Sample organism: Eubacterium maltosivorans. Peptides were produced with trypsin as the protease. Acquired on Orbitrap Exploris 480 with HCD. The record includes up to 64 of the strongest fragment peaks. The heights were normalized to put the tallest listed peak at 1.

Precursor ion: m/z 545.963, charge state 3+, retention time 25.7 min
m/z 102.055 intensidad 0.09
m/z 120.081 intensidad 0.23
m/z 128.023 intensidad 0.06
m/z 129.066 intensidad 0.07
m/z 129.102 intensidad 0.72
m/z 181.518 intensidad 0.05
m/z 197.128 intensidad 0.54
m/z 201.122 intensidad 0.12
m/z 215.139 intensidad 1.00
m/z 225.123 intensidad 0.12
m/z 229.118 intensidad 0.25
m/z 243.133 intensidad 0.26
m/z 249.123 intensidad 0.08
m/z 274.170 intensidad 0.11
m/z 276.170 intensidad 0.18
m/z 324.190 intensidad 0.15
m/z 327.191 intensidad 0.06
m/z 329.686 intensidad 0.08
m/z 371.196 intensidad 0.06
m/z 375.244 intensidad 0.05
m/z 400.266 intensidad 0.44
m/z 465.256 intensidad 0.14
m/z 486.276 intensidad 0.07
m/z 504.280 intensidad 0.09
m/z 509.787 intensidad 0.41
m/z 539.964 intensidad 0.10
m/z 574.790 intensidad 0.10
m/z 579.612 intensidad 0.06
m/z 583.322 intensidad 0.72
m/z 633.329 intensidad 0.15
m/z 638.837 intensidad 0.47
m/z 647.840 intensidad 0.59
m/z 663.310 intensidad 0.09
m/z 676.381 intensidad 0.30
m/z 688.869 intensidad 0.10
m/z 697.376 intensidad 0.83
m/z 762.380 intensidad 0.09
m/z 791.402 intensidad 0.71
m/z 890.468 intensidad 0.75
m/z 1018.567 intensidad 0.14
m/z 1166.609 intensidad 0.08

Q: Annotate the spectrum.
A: {"y3 +PRK": 400.266, "y4^2 +F": 274.170, "y5 +E": 676.381, "y6 +D": 791.402, "y7 +V": 890.468, "y8 +K": 1018.567, "y8^2": 509.787, "y9^2 +F": 583.322, "y10^2 +E": 647.840, "y11^2 +V": 697.376, "y11^3": 465.256, "b2 +EI": 243.133, "y1-H2O": 129.102, "y5-H2O^2": 329.686, "y10-H2O^2": 638.837, "y11-NH3^2": 688.869, "b2-H2O": 225.123, "b3-H2O": 324.190, "a1": 102.055, "a2": 215.139, "precursor-H2O^3": 539.964, "VE-CO internal": 201.122, "VE internal": 229.118, "FK internal": 276.170, "VEFK internal": 504.280, "imm. F": 120.081}

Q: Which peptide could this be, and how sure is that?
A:
  EIVEFKVDEFPRK (prob. 0.99)